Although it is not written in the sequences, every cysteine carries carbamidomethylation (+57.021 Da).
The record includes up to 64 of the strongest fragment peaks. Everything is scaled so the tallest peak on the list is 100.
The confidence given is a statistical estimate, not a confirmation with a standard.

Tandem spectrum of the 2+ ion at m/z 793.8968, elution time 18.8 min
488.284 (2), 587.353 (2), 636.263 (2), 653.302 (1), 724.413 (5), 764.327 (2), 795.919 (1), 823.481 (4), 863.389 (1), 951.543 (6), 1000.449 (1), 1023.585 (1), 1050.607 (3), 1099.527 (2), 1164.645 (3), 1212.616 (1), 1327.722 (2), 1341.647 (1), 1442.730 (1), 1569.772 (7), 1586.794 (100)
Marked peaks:
| m/z | ion |
|---|---|
| 488.284 | y4 |
| 587.353 | y5 |
| 724.413 | y6 |
| 823.481 | y7 |
| 951.543 | y8 |
| 1050.607 | y9 |
| 1164.645 | y10 |
| 1327.722 | y11 |
| 1442.730 | y12 |
| 636.263 | b6 |
| 764.327 | b7 |
| 863.389 | b8 |
| 1000.449 | b9 |
| 1099.527 | b10 |
| 1212.616 | b11 |
| 1341.647 | b12 |
| 1586.794 | precursor |
Ranked matches:
- SGDYNVQVHVIEAR | 99%
Modified residues: none
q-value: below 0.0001
Observed mass: 1585.779 Da
Order not shown by the fragments: S1-G2, A13-R14

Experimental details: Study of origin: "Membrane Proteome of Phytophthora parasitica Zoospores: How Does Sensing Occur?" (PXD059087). The sample is from Phytophthora nicotianae. The sample: material: zoospore flagella membrane fraction; time: zoospore stage; medium: V8 liquid medium, then 2% water agar for 7 days, zoospores released in water; extract: membrane-enriched (Mem-PER), SDS-PAGE gel band in-gel tryptic digest. Enzyme used for proteolysis: trypsin. Acquisition was done on timsTOF Pro.